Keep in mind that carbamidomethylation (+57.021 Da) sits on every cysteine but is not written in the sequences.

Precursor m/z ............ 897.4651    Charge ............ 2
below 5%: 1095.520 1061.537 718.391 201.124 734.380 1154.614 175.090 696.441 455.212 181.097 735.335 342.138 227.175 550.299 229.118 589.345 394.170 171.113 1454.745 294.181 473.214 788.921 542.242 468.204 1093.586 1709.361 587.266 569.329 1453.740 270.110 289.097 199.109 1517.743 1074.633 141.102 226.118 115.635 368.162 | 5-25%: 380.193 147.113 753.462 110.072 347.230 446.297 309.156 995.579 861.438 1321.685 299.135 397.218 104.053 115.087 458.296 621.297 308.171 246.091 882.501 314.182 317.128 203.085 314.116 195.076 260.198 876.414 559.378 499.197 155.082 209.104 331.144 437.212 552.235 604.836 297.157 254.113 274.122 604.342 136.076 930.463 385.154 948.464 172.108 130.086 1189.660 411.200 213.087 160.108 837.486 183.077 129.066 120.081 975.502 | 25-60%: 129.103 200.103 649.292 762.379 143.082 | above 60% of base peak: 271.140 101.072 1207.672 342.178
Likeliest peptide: AAQAMNPDLEGHIVSLK
Est. probability: 99%
Alternative assignments: n/a
Elemental formula: C77H128N22O25S
Monoisotopic mass: 1792.9142 Da
Explained intensity: 65%
Protein match: Ubiquitin-activating enzyme E1 1 (NCU04370, Q7RWR0)
Position in protein: 510-526
Organism: Neurospora crassa
Order not shown by the fragments: P7-D8
Fragment ions: 147.113: y1; 260.198: y2; 347.230: y3; 446.297: y4; 559.378: y5; 696.441: y6; 753.462: y7; 882.501: y8; 995.579: y9; 1207.672: y11; 604.342: y11^2; 143.082: b2; 271.140: b3; 342.178: b4; 473.214: b5; 587.266: b6; 129.103: y1-H2O; 130.086: y1-NH3; 1093.586: y10-NH3; 1189.660: y11-H2O; 254.113: b3-NH3; 455.212: b5-H2O; 115.087: a2; 314.182: a4; 172.108: int. AQ-CO; 175.090: int. AM-CO; 200.103: int. AQ; 201.124: int. SL; 203.085: int. AM; 213.087: int. PD; 229.118: int. DL; 246.091: int. MN; 308.171: int. GHI; 317.128: int. AMN; 331.144: int. QAM; 437.212: int. LEGH; 649.292: int. PDLEGH; 101.072: imm(Q); 104.053: imm(M); 110.072: imm(H)

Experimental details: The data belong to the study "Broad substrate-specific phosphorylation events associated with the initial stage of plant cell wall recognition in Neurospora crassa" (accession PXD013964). The sample is from Neurospora crassa. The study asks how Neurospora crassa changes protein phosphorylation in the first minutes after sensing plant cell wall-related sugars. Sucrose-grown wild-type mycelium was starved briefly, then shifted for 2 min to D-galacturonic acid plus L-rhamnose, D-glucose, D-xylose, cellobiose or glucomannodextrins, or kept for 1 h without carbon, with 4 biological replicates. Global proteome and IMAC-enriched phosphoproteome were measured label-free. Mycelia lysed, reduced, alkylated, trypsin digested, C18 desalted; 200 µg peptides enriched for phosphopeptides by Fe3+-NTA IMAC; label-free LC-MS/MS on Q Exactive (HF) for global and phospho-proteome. Experimental condition: strain: FGSC 2489; genotype: wild type; medium: Vogel's salts, pre-grown on 2% sucrose; treatment: D-galacturonic acid + L-rhamnose; dose: 1 mM each; time: 2 minute. Proteins were subjected to digestion with trypsin.